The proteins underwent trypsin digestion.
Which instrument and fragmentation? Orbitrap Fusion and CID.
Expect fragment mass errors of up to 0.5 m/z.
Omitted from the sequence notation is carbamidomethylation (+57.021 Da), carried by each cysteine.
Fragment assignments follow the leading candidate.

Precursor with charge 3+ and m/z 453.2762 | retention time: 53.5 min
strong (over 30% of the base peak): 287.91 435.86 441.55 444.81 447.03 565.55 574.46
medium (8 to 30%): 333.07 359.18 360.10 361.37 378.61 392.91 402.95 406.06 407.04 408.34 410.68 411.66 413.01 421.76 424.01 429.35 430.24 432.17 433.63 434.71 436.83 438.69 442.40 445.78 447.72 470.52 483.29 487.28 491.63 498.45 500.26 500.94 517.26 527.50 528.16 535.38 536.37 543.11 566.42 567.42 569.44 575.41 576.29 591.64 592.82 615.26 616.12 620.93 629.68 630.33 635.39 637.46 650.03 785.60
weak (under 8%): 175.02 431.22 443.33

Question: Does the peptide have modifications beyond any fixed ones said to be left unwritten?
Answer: No reportable modification.

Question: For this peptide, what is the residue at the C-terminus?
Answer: R, that is, arginine.

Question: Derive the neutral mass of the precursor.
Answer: M = (m/z − 1.00728) × 3 = 1356.807 Da.

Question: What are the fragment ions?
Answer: 175.02 y1 +R, 359.18 y3 +AI, 487.28 y4 +Q, 574.46 y5 +S, 361.37 y6^2 +F, 615.26 y11^2, 483.29 b5, 637.46 b7 +PG, 392.91 b8^2 +F, 500.26 b10^2 +SQ, 287.91 y5^2 or y2, 575.41 y5 13C

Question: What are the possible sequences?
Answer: AGIKLPGFSQAIR - 0.99

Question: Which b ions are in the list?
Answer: b5, b7, b8 and b10.